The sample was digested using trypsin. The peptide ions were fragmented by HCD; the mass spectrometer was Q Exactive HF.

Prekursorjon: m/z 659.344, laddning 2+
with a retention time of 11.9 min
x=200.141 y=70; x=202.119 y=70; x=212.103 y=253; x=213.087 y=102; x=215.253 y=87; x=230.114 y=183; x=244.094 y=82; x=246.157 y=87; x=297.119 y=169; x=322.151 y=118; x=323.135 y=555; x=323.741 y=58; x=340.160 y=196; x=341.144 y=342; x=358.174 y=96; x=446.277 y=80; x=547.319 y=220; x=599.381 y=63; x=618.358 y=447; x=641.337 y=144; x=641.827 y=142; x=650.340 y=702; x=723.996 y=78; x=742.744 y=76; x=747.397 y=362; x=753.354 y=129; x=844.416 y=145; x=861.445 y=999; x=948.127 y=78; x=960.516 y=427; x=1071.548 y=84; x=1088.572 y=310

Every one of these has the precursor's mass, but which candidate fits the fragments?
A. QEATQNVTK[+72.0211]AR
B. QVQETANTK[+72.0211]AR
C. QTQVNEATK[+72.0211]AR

It is C, QTQVNEATK[+72.0211]AR.

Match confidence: 90%
Peaks accounted for: [(202.119, "a2"), (212.103, "b2-H2O"), (213.087, "b2-NH3"), (230.114, "b2"), (244.094, "NE internal"), (246.157, "y2"), (340.160, "b3-H2O"), (341.144, "b3-NH3"), (358.174, "b3"), (446.277, "y3"), (547.319, "y4"), (618.358, "y5"), (650.340, "precursor-H2O++"), (747.397, "y6"), (753.354, "b7-H2O"), (844.416, "y7-NH3"), (861.445, "y7"), (960.516, "y8"), (1071.548, "y9-NH3"), (1088.572, "y9")]